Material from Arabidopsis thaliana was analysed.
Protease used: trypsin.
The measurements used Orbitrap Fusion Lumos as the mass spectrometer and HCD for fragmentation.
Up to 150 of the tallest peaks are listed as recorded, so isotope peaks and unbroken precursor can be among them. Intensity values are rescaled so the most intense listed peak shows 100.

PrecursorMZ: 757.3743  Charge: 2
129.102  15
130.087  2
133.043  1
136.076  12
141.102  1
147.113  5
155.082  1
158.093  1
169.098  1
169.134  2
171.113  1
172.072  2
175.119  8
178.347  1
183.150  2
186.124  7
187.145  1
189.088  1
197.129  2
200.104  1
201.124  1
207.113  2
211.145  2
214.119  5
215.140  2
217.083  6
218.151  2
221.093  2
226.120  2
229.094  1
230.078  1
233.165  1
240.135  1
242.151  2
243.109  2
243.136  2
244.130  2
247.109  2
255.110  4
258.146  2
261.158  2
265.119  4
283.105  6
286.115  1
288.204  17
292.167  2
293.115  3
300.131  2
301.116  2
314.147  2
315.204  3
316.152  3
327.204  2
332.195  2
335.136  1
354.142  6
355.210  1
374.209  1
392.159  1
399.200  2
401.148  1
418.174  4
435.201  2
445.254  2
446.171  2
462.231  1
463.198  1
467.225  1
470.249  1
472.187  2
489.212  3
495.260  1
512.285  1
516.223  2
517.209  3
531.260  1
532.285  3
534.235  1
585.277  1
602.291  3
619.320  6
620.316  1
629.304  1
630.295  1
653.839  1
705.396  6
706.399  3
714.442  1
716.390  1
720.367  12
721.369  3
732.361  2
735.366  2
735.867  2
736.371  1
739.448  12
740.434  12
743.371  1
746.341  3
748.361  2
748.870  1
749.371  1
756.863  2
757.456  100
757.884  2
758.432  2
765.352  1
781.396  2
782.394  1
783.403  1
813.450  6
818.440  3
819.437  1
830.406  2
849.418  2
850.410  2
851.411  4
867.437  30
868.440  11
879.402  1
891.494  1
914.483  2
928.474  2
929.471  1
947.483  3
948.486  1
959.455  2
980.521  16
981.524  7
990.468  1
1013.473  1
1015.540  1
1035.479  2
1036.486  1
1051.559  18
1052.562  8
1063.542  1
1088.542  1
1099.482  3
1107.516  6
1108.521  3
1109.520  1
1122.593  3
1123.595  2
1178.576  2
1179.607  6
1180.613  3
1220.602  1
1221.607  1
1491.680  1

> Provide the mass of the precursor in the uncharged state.
Applying (m/z − 1.00728) × 2 yields 1512.734 Da.

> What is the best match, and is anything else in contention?
- YGNGAAIFTSSGAAAR (0.99)

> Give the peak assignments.
136.08	imm. Y
158.09	y1-NH3
175.12	y1
200.10	internal GAA
214.12	internal AAA
221.09	b2
229.09	internal GNG
243.11	internal NGA
300.13	internal GNGA
314.15	internal NGAA
335.14	b3
392.16	b4
435.20	a5
445.25	y5
446.17	b5-NH3
463.20	b5
516.22	b6-H2O
517.21	b6-NH3
532.29	y6
534.24	b6
602.29	y7-NH3
619.32	y7
629.30	b7-H2O
630.30	b7-NH3
720.37	y8
721.37	y8 13C
849.42	y9-H2O
850.41	y9-NH3
867.44	y9
868.44	y9 13C
980.52	y10
981.52	y10 13C
1051.56	y11
1052.56	y11 13C
1122.59	y12
1123.60	y12 13C
1179.61	y13
1180.61	y13 13C

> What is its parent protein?
Methylmalonate-semialdehyde dehydrogenase [acylating], mitochondrial (ALDH6B2, Q0WM29), residues 517 to 532 (not unique: other genes encoding it, 3).

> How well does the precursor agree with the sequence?
The calculated m/z is 757.3733, so the error is +1.3 ppm.

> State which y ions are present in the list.
y1, y5, y6, y7, y8, y9, y10, y11, y12 and y13.